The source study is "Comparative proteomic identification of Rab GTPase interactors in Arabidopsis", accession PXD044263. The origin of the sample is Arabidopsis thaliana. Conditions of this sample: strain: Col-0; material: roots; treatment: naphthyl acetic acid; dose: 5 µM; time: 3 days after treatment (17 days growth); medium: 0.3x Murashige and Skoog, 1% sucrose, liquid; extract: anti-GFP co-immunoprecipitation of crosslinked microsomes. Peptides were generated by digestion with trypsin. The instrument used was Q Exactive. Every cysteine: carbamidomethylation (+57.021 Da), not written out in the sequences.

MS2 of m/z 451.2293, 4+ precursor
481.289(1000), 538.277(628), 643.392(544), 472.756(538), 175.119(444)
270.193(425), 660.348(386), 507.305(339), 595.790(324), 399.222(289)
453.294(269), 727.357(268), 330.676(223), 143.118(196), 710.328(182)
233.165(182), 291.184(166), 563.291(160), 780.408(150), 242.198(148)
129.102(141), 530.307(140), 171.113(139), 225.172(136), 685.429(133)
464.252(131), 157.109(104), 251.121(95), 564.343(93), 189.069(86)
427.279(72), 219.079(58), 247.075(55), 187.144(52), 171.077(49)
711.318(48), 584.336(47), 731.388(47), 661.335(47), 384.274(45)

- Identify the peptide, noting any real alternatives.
  * RLPNMDMFSEHLRR, probability 0.99

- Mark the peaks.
  y1-H2O+ at 157.109; y1+ at 175.119; int(MD-CO) at 219.079; a2+ at 242.198; int(MD) at 247.075; b2+ at 270.193; y4++ at 291.184; y6++ at 399.222; y3-NH3+ at 427.279; a4+ at 453.294; y7++ at 472.756; b4+ at 481.289; y8++ at 538.277; y9++ at 595.790; b6-NH3+ at 710.328; b6+ at 727.357; y6-NH3+ at 780.408

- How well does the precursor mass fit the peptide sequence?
  The calculated m/z is 451.2292, so the error is +0.3 ppm.

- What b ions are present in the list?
  b2, b4 and b6.

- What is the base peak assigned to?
  The signal at m/z 481.289 corresponds to b4+, namely the first 4 residues (RLPN), charge 1+.

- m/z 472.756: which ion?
  Peak at m/z 472.756, assigned y7++: the last 7 residues (FSEHLRR), charge 2+.